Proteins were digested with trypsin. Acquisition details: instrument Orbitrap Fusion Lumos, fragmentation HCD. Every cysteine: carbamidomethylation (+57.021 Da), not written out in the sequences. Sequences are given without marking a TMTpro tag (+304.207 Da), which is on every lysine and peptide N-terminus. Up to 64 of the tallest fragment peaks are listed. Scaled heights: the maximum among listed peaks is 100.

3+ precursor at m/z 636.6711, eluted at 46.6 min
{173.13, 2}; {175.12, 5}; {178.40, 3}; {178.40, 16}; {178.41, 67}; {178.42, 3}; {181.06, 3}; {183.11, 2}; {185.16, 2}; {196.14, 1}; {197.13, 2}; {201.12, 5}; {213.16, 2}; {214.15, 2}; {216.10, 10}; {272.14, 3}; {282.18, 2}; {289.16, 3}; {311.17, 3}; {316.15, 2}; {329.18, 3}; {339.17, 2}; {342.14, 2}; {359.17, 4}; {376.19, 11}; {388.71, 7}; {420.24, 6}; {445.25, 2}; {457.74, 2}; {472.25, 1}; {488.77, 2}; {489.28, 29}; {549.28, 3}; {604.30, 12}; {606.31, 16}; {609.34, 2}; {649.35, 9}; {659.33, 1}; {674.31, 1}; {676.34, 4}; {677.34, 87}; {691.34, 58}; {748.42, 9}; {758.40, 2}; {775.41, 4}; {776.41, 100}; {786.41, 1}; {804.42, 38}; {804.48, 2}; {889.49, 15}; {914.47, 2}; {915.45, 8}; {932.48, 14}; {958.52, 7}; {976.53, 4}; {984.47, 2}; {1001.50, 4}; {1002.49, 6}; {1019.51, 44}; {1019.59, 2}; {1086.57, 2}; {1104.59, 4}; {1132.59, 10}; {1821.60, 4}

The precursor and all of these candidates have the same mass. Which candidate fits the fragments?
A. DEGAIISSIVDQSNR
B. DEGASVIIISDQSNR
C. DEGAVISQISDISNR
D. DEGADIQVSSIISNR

The answer is C. A count of matched b and y ions gives 7 for A, 9 for B, 18 for C and 11 for D.

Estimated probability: 99%
Labelled peaks:
175.12 y1
289.16 y2
376.19 y3
489.28 y4
604.30 y5
691.34 y6
804.42 y7
932.48 y8
1019.51 y9
1132.59 y10
420.24 b1
549.28 b2
606.31 b3
677.34 b4
776.41 b5
889.49 b6
976.53 b7
1104.59 b8
272.14 y2-NH3
359.17 y3-NH3
472.25 y4-NH3
674.31 y6-NH3
786.41 y7-H2O
914.47 y8-H2O
915.45 y8-NH3
457.74 y8-H2O++
1001.50 y9-H2O
1002.49 y9-NH3
659.33 b4-H2O
758.40 b5-H2O
958.52 b7-H2O
1086.57 b8-H2O
649.35 a4
748.42 a5
173.13 internal IS-CO
183.11 internal IS-H2O
185.16 internal VI-CO
201.12 internal IS
213.16 internal VI
216.10 internal SQ
311.17 internal ISQ-H2O
316.15 internal ISD
329.18 internal ISQ